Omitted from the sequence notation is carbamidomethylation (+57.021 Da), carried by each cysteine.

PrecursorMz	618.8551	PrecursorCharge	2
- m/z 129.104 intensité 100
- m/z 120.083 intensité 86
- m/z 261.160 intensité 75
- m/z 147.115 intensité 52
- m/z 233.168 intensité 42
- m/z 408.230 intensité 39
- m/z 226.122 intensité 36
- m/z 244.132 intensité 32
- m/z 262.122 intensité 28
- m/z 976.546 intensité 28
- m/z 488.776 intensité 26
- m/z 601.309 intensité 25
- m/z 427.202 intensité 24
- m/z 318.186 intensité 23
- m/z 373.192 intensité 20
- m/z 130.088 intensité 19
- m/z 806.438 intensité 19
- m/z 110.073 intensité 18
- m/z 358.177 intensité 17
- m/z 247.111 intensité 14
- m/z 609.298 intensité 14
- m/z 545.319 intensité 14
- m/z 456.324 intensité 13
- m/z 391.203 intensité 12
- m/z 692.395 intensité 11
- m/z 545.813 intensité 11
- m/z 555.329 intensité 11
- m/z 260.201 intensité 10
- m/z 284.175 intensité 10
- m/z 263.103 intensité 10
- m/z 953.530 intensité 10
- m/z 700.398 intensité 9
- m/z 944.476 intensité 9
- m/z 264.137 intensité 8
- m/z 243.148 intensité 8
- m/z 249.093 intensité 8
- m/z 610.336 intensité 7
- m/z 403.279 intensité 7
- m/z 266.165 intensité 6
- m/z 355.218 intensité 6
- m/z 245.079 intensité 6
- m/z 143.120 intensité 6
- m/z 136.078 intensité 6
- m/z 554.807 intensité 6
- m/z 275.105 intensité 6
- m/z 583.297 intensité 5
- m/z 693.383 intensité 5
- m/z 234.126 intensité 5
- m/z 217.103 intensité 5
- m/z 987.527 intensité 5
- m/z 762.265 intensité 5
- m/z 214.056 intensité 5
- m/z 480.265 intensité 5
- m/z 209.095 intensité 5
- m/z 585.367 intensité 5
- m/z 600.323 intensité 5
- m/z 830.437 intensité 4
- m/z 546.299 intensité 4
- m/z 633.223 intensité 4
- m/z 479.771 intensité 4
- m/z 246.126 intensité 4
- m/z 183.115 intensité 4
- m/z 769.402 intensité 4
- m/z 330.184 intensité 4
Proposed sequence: FLGINHSIAHK (0.70); alternatively FLGINHSLAHK (0.30)
Precursor neutral mass: 1235.696 Da
Fragment matches (first sequence):
| m/z | ion |
|---|---|
| 110.07 | immonium H |
| 120.08 | immonium F |
| 129.10 | y1-H2O |
| 130.09 | y1-NH3 |
| 147.12 | y1 |
| 233.17 | a2 |
| 243.15 | b2-H2O |
| 261.16 | b2 |
| 266.17 | y2-H2O |
| 284.18 | y2 |
| 318.19 | b3 |
| 355.22 | y3 |
| 479.77 | y9-H2O++ |
| 480.27 | y9-NH3++ |
| 488.78 | y9++ |
| 545.32 | b5 |
| 555.33 | y5 |
| 610.34 | precursor-NH3++ |
| 692.40 | y6 |
| 769.40 | b7 |
| 806.44 | y7 |
| 953.53 | b9 |
| 976.55 | y9 |

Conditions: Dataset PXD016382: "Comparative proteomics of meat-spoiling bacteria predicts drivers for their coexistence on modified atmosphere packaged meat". Experimental condition: material: bacterial cells; medium: meat simulation medium; time: exponential growth phase. Digested with trypsin. Acquisition details: instrument Q Exactive HF-X, fragmentation HCD.